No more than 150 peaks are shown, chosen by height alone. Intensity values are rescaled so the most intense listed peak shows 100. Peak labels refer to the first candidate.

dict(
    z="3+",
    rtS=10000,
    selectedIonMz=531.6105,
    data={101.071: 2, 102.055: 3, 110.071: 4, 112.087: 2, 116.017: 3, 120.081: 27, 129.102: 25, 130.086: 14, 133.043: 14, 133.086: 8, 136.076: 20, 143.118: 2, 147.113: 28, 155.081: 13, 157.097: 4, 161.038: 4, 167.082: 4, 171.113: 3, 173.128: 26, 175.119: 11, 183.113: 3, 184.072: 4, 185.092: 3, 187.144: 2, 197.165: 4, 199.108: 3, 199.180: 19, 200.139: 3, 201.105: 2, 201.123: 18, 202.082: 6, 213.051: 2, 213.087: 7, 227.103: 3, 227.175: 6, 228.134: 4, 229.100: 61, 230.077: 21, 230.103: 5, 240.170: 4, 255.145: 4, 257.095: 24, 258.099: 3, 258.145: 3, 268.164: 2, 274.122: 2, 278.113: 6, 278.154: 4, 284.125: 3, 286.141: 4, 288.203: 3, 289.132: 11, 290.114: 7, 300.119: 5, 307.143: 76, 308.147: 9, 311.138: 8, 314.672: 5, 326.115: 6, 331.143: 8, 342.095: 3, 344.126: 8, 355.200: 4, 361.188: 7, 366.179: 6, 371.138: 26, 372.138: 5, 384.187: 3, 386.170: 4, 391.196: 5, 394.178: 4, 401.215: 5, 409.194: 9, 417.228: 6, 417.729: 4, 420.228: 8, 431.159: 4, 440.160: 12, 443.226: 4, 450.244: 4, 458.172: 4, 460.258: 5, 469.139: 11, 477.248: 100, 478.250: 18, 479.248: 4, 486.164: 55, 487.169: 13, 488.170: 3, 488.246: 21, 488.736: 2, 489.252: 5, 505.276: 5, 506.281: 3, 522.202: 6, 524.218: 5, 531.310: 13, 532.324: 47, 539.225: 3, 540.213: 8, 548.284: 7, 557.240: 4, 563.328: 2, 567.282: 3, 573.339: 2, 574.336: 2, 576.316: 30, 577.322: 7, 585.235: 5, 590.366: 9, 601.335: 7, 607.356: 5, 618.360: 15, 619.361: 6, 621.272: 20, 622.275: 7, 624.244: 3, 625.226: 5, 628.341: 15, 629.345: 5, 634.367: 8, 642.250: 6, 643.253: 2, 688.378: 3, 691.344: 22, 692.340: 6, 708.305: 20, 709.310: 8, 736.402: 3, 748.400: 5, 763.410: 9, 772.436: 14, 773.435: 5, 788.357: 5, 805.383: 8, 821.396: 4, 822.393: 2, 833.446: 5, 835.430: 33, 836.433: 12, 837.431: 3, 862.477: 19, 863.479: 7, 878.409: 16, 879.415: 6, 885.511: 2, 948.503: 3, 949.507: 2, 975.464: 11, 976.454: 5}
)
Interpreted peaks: 147.113 [y1], 278.154 [y2], 409.194 [y3], 524.218 [y4], 621.272 [y5], 311.138 [y5^2+], 708.305 [y6], 821.396 [y7], 878.409 [y8], 975.464 [y9], 505.276 [b4], 618.360 [b5], 772.436 [b7], 885.511 [b8], 129.102 [y1-18], 130.086 [y1-17], 488.246 [b4-17], 601.335 [b5-17], 590.366 [a5], 136.076 [immonium Y], 489.252 [b4-17 13C], 506.281 [b4 13C], 619.361 [b5 13C], 622.275 [y5 13C], 709.310 [y6 13C], 773.435 [b7 13C], 822.393 [y7 13C], 879.415 [y8 13C]
Possible peptides: {"KVYNIPGISPDMMK": "confident"}
Modifications: none
Calculated monoisotopic mass: 1591.8102 Da
Error: -0.3 ppm
Protein match: Kelch-like protein 10 (KLHL10, Q6JEL2)
Protein positions: 78-91
Neutral mass: 1591.810 Da

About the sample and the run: The biological material was derived from Homo sapiens. Sample conditions: material: ejaculated spermatozoa. The digestion used trypsin. Ion dissociation was performed by HCD.